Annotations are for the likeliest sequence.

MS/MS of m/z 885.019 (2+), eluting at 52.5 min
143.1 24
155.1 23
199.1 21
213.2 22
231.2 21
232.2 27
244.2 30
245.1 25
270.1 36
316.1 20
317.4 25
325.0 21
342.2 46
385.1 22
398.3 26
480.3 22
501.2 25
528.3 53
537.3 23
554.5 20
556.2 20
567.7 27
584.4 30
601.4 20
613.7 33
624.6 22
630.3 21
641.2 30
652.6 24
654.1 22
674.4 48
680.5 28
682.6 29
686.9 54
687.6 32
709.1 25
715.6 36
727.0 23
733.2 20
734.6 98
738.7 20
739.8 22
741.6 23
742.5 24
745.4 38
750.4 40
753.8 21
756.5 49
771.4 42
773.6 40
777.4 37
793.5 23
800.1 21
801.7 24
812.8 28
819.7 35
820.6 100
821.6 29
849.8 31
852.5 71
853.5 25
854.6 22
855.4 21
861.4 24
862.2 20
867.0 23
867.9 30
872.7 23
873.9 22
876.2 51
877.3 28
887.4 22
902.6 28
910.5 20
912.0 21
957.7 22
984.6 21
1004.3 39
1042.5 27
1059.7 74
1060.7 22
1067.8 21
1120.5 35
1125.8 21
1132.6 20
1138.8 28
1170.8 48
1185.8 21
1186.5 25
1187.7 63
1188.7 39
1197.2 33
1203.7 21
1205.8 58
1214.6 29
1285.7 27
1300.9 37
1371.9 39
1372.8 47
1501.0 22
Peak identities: y9 1059.7 | y10 1187.7 | precursor-H2O²⁺ 876.2 | y7-NH3 756.5 | y6 674.4 | y13²⁺ 750.4 | y7 773.6 | y10 iso1 1188.7 | y12 1371.9 | y11 1300.9 | b3 270.1 | b4 398.3 | y3 317.4 | a2 143.1 | b8-H2O 793.5 | y9 iso1 1060.7 | y14²⁺ 800.1 | a6 554.5
Candidate peptides:
1. GLVQALQTK(cam)VTQQGLK [90%]
Theoretical neutral mass: 1768.0207 Da | Explained intensity: 22% | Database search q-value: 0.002 | Precursor neutral mass: 1768.023 Da | Order not fixed by the main ion series: G1-L2, T8-K9, T11-Q13, G14-K16

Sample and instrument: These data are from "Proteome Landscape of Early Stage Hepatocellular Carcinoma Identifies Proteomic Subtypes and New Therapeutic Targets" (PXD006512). Sample origin: Homo sapiens. Proteins were cut into peptides with trypsin. Recorded with HCD fragmentation (instrument: Orbitrap Fusion). Fragment m/z values are accurate only to about 0.5.